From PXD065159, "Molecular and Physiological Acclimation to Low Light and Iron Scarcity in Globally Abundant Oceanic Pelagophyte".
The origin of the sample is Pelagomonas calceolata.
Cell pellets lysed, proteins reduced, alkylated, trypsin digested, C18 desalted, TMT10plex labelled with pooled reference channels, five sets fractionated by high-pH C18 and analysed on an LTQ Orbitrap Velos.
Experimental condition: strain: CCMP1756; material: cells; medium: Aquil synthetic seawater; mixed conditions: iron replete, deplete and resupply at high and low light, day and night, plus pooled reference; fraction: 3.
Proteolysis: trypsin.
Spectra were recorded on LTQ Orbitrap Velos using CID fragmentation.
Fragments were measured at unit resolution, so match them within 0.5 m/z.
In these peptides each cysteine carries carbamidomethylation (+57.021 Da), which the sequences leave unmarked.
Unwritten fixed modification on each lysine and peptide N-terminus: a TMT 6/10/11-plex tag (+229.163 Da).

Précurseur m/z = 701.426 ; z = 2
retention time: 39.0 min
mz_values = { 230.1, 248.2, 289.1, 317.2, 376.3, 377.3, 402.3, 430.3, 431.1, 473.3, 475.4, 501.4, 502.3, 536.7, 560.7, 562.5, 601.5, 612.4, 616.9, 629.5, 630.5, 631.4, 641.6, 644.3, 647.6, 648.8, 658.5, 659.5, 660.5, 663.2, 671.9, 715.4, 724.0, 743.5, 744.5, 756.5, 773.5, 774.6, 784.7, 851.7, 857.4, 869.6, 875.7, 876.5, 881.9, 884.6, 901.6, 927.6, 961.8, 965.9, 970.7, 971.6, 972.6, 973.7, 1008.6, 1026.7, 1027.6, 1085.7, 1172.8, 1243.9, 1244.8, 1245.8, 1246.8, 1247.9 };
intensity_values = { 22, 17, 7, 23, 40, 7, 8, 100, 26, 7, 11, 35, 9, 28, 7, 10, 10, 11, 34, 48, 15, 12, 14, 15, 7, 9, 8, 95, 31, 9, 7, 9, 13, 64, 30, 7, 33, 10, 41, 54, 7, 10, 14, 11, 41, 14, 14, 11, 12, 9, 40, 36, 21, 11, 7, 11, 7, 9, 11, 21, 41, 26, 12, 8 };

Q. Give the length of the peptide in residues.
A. Its length is 9 residues.

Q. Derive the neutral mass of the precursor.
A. M = (m/z − 1.00728) × 2 = 1400.837 Da.

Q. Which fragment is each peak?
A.
y1 +K: 376.3
y2 +V: 475.4
y3 +S: 562.5
y4 +P: 659.5
y5 +N: 773.5
y6 +Q: 901.6
y7 +A: 972.6
y8 +L: 1085.7
b1 +S: 317.2
b2 +L: 430.3
b3 +A: 501.4
b4 +Q: 629.5
b5 +N: 743.5
b7 +PS: 927.6
b8 +V: 1026.7
y5-NH3: 756.5
b4-NH3: 612.4
b8-H2O: 1008.6
a1: 289.1
a2: 402.3
a3: 473.3
a4: 601.5
a5: 715.4
y1 isotope: 377.3
b3 isotope: 502.3
b4 isotope: 630.5
y4 isotope: 660.5
b5 isotope: 744.5
y5 isotope: 774.6
y7 isotope: 973.7
b8 isotope: 1027.6

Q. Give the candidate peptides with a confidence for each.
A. SLAQNPSVK
How sure: 0.99

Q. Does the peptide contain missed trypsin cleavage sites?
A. Missed cleavages: none.

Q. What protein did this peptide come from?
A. Mediator of DNA damage checkpoint protein 1 (PECAL_6P17960, A0A8J2T3I0), residues 1371 to 1379; the same sequence is also encoded elsewhere (other genes: 1).

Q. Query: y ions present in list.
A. y1, y2, y3, y4, y5, y6, y7 and y8.